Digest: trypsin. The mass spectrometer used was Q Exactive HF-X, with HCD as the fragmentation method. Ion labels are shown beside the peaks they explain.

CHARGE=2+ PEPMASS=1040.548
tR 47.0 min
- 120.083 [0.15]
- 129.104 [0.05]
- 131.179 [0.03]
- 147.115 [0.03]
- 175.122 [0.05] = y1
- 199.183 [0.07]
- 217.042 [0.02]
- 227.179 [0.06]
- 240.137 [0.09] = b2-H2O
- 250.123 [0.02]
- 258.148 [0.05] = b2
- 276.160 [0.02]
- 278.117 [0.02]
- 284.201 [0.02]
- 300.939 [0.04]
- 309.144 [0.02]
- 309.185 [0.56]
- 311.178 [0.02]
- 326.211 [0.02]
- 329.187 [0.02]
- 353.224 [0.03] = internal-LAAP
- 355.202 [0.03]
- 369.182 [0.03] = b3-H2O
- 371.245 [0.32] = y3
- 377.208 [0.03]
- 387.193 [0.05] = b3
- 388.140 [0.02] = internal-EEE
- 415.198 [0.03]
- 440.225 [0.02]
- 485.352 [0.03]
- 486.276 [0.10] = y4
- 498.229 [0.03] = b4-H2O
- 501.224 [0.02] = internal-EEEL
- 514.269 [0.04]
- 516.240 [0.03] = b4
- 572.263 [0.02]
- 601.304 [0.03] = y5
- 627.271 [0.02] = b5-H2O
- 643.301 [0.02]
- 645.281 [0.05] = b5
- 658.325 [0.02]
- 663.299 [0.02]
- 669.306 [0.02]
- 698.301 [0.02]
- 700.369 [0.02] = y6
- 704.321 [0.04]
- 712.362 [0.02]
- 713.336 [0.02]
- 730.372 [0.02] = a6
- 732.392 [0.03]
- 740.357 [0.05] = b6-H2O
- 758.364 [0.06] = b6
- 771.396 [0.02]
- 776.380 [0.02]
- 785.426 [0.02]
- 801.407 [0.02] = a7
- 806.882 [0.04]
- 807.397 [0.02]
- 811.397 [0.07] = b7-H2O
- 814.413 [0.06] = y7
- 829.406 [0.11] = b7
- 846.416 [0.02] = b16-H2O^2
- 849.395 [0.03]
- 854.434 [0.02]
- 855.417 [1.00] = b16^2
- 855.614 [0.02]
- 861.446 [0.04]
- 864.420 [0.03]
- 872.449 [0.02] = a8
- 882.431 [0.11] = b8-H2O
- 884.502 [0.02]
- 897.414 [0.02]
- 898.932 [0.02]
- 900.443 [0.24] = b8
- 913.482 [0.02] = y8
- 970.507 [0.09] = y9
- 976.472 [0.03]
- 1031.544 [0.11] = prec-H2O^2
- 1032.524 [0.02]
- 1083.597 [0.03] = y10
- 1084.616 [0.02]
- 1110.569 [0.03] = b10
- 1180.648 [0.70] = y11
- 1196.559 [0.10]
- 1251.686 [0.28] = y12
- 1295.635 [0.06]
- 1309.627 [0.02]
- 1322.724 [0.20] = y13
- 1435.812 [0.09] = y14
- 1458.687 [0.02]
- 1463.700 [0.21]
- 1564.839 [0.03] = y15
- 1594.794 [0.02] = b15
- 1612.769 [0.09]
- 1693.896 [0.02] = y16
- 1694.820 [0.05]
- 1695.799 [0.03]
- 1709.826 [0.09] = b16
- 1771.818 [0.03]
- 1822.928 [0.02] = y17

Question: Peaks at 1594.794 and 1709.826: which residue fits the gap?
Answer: The step is 115.032; aspartate (D) has residue mass 115.027 and matches it.

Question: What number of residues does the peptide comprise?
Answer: Its length is 19 residues.

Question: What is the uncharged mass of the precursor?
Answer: 2079.081 Da, which is the difference m/z − 1.00728 multiplied by 2.

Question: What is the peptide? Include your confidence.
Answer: EKEEELAAPIGVNVDDPVR, 99%
Probably mixed in: LIGSPPGYVGYDEGGQLTEK (2+, m/z 1040.53): y1 = 147.115; b2 = 227.179; y2 = 276.160; b3 = 284.201; y3 = 377.208; y7 = 732.392; b8 = 785.426; y8 = 861.446; b9 = 884.502; y9 = 976.472; y11 = 1196.559; y12 = 1295.635; y13 = 1458.687; y15 = 1612.769